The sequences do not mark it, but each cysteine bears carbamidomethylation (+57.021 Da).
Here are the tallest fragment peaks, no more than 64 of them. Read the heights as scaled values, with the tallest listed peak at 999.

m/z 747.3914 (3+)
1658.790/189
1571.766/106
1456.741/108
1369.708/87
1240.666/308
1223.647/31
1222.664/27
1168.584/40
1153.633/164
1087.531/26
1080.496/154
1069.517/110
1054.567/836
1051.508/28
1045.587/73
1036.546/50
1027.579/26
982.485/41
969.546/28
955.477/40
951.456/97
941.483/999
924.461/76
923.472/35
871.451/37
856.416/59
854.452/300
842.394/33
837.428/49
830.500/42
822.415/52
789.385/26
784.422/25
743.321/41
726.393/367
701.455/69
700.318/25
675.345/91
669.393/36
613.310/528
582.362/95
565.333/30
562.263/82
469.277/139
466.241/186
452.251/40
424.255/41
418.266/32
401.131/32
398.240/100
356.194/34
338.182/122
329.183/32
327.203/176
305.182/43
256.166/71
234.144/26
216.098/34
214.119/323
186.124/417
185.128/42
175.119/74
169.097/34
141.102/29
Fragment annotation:
175.119 → y1
338.182 → y2
466.241 → y3
613.310 → y4
726.393 → y5
854.452 → y6
941.483 → y7
1054.567 → y8
1153.633 → y9
1240.666 → y10
1369.708 → y11
1456.741 → y12
1571.766 → y13
1658.790 → y14
214.119 → b2
327.203 → b3
398.240 → b4
469.277 → b5
582.362 → b6
669.393 → b7
784.422 → b8
871.451 → b9
1087.531 → b11
837.428 → y6-NH3
923.472 → y7-H2O
924.461 → y7-NH3
1222.664 → y10-H2O
1223.647 → y10-NH3
452.251 → b5-NH3
565.333 → b6-NH3
982.485 → b10-H2O
1069.517 → b11-H2O
1168.584 → b12-H2O
186.124 → a2
185.128 → internal IA
216.098 → internal SQ
256.166 → internal IAA
329.183 → internal LSQ
Best match: NVIAALSDSESVLSQLFQYR
Certainty: 99%
Theoretical neutral mass: 2239.1485 Da; Precursor mass error: +1.7 ppm; Bond coverage: 18 of 19; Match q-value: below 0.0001; Neutral mass: 2239.152 Da; Stretches of unproven order: N1-V2

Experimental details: Material from Staphylococcus aureus was analysed. Cleaved with trypsin. Note that the instrument was Orbitrap Fusion Lumos.